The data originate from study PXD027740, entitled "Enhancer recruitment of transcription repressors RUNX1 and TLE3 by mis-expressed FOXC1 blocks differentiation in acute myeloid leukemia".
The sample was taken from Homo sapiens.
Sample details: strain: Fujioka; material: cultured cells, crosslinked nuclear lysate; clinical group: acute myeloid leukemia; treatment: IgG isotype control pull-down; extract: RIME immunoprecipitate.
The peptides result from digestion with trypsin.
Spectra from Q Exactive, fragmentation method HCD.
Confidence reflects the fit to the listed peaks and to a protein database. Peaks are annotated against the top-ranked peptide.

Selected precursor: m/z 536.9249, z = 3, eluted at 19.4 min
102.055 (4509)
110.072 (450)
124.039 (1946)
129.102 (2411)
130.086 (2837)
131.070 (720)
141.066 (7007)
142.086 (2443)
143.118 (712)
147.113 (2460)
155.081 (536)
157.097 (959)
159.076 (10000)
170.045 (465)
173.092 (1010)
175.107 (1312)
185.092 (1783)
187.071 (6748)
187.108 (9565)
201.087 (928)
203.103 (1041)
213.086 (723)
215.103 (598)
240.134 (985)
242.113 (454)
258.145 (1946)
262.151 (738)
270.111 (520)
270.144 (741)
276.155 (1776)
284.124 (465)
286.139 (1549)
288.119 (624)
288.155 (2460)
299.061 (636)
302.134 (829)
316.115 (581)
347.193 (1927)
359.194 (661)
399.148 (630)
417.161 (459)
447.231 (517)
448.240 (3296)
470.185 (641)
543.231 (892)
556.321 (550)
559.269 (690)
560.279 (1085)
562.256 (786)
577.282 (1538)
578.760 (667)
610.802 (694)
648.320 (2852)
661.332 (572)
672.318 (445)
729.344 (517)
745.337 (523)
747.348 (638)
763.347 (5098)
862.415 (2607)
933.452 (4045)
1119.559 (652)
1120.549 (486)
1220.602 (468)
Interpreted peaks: 159.076 is a2, 187.108 is int VD-CO, 187.071 is b2, 763.347 is y7, 102.055 is immonium E, 933.452 is y9, 448.240 is y4, 648.320 is y6, 130.086 is y1-NH3, 862.415 is y8, 147.113 is y1, 288.155 is int TK(+58.01), 129.102 is y1-H2O, 258.145 is y2-H2O, 347.193 is y3, 185.092 is int TT-H2O, 276.155 is y2, 286.139 is int AVD, 577.282 is y5, 175.107 is int TT-CO, 560.279 is y10++, 203.103 is int TT, 173.092 is int TA, 201.087 is int AE, 302.134 is int AET, 270.144 is int TK(+58.01)-H2O, 610.802 is y11++, 559.269 is y5-H2O, 359.194 is int TK(+58.01)A, 1119.559 is y10, 747.348 is b7, 288.119 is b3, 215.103 is int VD, 316.115 is int DAE, 661.332 is y12++, 155.081 is int TA-H2O, 745.337 is y7-H2O, 270.111 is b3-H2O, 729.344 is b7-H2O, 1220.602 is y11, 284.124 is int AET-H2O, 417.161 is int DAET
Proposed peptides:
1. GETTTK(+58.01)AVDAETAEK, 75%